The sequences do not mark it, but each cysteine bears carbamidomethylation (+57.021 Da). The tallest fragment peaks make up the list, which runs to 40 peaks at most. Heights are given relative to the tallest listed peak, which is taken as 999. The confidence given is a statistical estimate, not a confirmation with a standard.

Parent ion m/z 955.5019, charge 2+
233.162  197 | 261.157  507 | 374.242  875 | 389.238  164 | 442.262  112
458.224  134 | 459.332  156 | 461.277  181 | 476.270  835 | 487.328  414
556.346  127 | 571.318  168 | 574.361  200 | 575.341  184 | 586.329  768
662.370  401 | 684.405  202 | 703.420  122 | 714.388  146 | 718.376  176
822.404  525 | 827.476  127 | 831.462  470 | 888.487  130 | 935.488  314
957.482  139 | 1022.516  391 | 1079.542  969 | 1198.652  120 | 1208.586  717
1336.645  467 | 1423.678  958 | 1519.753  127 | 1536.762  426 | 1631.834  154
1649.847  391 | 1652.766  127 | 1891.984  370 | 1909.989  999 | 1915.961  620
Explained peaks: y(3)+ 389.238 | y(4)+ 476.270 | y(5)+ 575.341 | y(6)+ 662.370 | y(7)+ 822.404 | y(8)+ 935.488 | y(9)+ 1022.516 | y(10)+ 1079.542 | y(11)+ 1208.586 | y(12)+ 1336.645 | y(13)+ 1423.678 | y(14)+ 1536.762 | y(15)+ 1649.847 | b(2)+ 261.157 | b(3)+ 374.242 | b(4)+ 487.328 | b(5)+ 574.361 | b(7)+ 831.462 | b(8)+ 888.487 | y(15)-H2O+ 1631.834 | b(5)-H2O+ 556.346 | b(6)-H2O+ 684.405 | a(2)+ 233.162 | a(4)+ 459.332 | precursor+ 1909.989 | internal LSQE 458.224
Interpretation: FIILSQEGSLCSVSIEK (99%)
Mass error: +1.4 ppm
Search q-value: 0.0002
Protein: Myosin light chain kinase, smooth muscle (MYLK, Q15746)
Neutral mass: 1908.989 Da

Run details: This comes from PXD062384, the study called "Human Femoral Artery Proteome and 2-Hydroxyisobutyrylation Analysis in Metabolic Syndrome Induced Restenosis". The specimen is from Homo sapiens. The peptides result from digestion with trypsin. Analysis was carried out on timsTOF Pro. These are deconvoluted peaks, so an ion of higher charge, the precursor included, can appear at its 1+ m/z.